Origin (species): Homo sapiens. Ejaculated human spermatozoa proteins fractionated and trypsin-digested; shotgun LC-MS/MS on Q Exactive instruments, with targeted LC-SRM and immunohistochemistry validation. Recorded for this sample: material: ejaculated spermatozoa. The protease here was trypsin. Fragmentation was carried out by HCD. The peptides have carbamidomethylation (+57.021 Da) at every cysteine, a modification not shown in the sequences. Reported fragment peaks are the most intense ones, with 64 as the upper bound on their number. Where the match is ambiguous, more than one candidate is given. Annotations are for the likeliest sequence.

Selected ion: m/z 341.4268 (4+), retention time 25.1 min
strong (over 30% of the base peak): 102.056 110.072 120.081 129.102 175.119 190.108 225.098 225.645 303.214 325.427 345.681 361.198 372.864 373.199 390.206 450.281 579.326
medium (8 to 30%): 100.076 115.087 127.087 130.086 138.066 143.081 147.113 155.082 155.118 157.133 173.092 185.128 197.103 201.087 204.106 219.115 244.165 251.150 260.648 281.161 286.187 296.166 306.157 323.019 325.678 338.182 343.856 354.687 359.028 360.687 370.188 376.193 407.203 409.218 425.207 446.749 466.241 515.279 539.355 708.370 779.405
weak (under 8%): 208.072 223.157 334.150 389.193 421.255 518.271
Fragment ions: y1 (175.119), y2 (303.214), y3 (450.281), y3^2 (225.645), y4 (579.326), y5 (708.370), y5^2 (354.687), y6 (779.405), y6^2 (390.206), y7^2 (446.749), y8^2 (515.279), y8^3 (343.856), y9^3 (372.864), y2-17 (286.187), y4-18^2 (281.161), y5-18^2 (345.681), b4-64 (407.203), a2 (219.115), parent-64^4 (325.427), internal LA-28 (157.133), internal AE-28 (173.092), internal LA (185.128), internal SH-28 (197.103), internal AE (201.087), internal HL-28 (223.157), internal SH (225.098), internal HL (251.150), internal SHL (338.182), internal SHLA (409.218), imm. E (102.056), imm. H (110.072), imm. F (120.081), parent-64^4+i (325.678), y9^3+i (373.199)
Best candidate: M[Oxidation]VSHLAEEFKR (confidence 99%)
Molecular formula: C59H95N17O18S | Monoisotopic mass: 1361.6762 Da | Intensity explained: 70% | From protein: Heat shock-related 70 kDa protein 2 (HSPA2, P54652) | Residues: 240-250 | Neutral mass: 1361.678 Da